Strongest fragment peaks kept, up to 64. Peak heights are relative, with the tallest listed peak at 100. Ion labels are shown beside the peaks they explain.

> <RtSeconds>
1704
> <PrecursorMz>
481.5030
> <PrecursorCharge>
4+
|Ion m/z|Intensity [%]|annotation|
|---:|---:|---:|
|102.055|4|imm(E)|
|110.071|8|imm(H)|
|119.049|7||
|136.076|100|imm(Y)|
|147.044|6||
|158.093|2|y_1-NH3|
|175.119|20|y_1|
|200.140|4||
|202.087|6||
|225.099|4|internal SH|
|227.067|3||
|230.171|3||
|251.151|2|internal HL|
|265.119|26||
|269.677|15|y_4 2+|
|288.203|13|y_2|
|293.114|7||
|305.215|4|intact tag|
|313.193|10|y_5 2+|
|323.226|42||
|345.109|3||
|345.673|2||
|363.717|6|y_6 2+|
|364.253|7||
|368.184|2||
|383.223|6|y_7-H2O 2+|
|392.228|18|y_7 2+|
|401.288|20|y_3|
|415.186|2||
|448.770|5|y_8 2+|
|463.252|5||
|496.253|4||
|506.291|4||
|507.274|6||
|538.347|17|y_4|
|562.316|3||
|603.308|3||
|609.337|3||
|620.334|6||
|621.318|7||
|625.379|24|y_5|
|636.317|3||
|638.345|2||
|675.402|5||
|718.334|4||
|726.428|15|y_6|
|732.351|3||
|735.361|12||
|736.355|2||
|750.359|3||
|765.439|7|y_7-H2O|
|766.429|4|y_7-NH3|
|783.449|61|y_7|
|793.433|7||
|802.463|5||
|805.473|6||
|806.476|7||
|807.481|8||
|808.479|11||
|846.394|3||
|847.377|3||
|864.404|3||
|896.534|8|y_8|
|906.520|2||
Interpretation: (+304.21)-YEDSNNLGTSHLLR
Estimated probability: 0.99
Also possible: none in contention
Mods: a TMTpro tag on the N-terminus
Chemical formula: C76[13C]7H132N22[15N]2O28
Calculated mass: 1921.9818 Da
Bond coverage: 8 of 13
Protein: Cytochrome b-c1 complex subunit 2, mitochondrial (Uqcrc2, Q9DB77)
Position in protein: 71-84
Species: Mus musculus
Measured neutral mass: 1921.983 Da

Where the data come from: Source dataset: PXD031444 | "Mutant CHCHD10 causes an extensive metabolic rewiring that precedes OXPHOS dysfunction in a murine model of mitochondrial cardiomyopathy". Derived from Mus musculus. Conditions of this sample: material: heart. The proteins underwent trypsin digestion. Instrument used: Orbitrap Fusion Lumos. Fragmentation used: HCD.